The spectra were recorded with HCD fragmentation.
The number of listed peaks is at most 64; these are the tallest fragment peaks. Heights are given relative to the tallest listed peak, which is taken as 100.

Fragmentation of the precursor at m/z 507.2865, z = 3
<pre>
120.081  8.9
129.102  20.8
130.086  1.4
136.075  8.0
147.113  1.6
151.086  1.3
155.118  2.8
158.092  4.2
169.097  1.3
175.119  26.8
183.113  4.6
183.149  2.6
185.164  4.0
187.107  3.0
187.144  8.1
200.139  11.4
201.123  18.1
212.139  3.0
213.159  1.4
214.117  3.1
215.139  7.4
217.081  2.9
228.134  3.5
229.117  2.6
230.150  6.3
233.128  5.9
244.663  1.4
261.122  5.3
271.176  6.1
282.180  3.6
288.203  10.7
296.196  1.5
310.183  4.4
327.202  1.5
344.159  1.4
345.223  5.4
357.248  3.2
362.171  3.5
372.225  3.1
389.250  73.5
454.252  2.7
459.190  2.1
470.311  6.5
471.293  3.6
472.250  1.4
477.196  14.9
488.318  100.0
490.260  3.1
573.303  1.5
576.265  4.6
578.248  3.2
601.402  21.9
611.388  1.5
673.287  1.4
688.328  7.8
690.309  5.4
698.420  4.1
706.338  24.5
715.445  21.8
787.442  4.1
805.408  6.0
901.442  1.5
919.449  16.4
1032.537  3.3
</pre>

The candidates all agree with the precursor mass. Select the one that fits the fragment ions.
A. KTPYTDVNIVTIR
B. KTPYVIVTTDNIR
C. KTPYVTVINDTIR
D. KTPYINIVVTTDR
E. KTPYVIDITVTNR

Answer: A
Matched b and y ions stand at 14 for A, 5 for B, 6 for C, 4 for D and 4 for E.

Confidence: 99%
Peak identities: immonium Y = 136.075, y1-NH3 = 158.092, y1 = 175.119, int VT-H2O = 183.113, int IV-CO = 185.164, int TI-CO = 187.144, int NI-CO = 200.139, int VT = 201.123, b2-H2O = 212.139, int IV = 213.159, int VN = 214.117, int TI = 215.139, int TD = 217.081, int NI = 228.134, b2 = 230.150, int PY-CO = 233.128, y4^2+ = 244.663, int PY = 261.122, y2-NH3 = 271.176, y2 = 288.203, b3 = 327.202, int TPY-H2O = 344.159, int TPY = 362.171, y3-NH3 = 372.225, y3 = 389.250, y4-H2O = 470.311, y4-NH3 = 471.293, b4-H2O = 472.250, int PYTD = 477.196, y4 = 488.318, b4 = 490.260, b5-H2O = 573.303, int PYTDV = 576.265, y5 = 601.402, b6-H2O = 688.328, int PYTDVN = 690.309, y6-NH3 = 698.420, b6 = 706.338, y6 = 715.445, b7 = 805.408, b8-H2O = 901.442, b8 = 919.449, b9 = 1032.537